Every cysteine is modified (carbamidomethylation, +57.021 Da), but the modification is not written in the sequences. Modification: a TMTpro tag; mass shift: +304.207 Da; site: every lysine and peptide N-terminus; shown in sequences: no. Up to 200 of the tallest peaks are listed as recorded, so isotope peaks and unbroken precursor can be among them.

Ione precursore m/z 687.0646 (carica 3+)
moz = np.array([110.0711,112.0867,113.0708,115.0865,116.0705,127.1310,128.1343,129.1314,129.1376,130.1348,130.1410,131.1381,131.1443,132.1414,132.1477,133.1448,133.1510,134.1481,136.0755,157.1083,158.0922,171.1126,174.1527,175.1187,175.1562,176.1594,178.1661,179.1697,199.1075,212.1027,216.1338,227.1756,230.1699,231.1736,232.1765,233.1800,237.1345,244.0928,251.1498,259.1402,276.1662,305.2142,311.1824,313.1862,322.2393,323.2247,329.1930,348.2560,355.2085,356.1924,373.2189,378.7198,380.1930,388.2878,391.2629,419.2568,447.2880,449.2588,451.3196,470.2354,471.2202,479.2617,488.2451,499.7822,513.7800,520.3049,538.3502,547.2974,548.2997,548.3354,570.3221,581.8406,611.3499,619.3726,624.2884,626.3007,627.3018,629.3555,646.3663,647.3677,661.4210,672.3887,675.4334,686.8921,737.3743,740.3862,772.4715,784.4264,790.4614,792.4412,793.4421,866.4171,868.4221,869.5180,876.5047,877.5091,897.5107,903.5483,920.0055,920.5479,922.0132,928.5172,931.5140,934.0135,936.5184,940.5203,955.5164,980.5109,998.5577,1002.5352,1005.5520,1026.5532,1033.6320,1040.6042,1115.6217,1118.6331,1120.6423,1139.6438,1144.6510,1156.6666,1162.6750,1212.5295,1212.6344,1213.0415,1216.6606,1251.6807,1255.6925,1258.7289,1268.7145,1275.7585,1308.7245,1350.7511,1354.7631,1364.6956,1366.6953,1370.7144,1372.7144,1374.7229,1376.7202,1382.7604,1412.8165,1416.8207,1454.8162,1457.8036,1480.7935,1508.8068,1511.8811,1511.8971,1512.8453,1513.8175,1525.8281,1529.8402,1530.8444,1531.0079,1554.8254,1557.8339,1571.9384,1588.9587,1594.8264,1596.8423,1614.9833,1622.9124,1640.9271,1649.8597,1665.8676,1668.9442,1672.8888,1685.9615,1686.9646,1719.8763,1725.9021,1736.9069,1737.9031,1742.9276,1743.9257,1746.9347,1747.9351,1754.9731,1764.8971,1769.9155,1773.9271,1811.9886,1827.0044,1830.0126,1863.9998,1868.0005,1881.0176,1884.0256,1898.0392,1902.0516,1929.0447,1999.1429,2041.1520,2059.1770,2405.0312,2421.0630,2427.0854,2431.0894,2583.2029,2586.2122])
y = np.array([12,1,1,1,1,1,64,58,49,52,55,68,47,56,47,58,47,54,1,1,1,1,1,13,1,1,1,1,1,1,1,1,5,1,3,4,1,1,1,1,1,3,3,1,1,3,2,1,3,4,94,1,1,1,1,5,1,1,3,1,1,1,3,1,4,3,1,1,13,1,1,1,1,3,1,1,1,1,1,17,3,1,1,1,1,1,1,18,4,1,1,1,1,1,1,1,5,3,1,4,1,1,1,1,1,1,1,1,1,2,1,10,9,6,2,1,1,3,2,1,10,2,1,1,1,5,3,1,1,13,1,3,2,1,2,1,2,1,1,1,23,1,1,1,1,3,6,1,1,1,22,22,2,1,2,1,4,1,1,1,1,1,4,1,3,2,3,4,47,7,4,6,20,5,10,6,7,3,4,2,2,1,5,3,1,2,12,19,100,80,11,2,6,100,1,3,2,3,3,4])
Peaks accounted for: y1 = 175.12 | y2 = 276.17 | y3 = 373.22 | y4 = 488.25 | y5 = 920.55 | y6 = 1033.63 | y7 = 1162.68 | y7 2+ = 581.84 | y8 = 1275.76 | y9 = 1412.82 | y10 = 1511.88 | y11 = 1640.93 | b1 = 419.26 | b2 = 548.30 | b3 = 647.37 | b4 = 784.43 | b5 = 897.51 | b5 2+ = 449.26 | b6 = 1026.55 | b6 2+ = 513.78 | b7 = 1139.64 | b7 2+ = 570.32 | b8 = 1571.94 | b9 = 1686.96 | y1-H2O = 157.11 | y1-NH3 = 158.09 | y2-NH3 = 259.14 | y3-H2O = 355.21 | y3-NH3 = 356.19 | y4-H2O = 470.24 | y4-NH3 = 471.22 | y8-NH3 = 1258.73 | y11-H2O = 1622.91 | b3-H2O = 629.36 | b9-H2O = 1668.94 | a1 = 391.26 | a2 = 520.30 | a3 = 619.37 | a5 = 869.52 | a6 = 998.56 | parent = 2059.18 | int(HLE) = 380.19 | int(EVHL) = 479.26 | int(IKD) = 661.42 | int(EIK) = 675.43 | int(EIKD) = 790.46 | imm. H = 110.07 | imm. R-NH3 = 112.09 | intact tag = 305.21 | tag reporter = 127.13 | tag reporter = 128.13 | tag reporter = 129.13 | tag reporter = 129.14 | tag reporter = 130.13 | tag reporter = 130.14 | tag reporter = 131.14 | tag reporter = 131.14 | tag reporter = 132.14 | tag reporter = 132.15 | tag reporter = 133.14 | tag reporter = 133.15 | tag reporter = 134.15
Match: NEVHLEIKDPTR (0.99)
Elemental formula: C78[13C]14H153N21[15N]4O27; Calculated monoisotopic mass: 2058.1719 Da; Mass error: +0.0 ppm; Matched intensity: 68%

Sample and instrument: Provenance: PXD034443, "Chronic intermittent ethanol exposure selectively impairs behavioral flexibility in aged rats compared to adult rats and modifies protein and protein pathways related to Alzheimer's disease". Species sampled: Rattus norvegicus. Conditions of this sample: material: hippocampus; time: aged (70 weeks old at start); tmt mix: ethanol gavage and water gavage rats; fraction: 24. The protease here was trypsin. Instrument for these spectra: Q Exactive HF.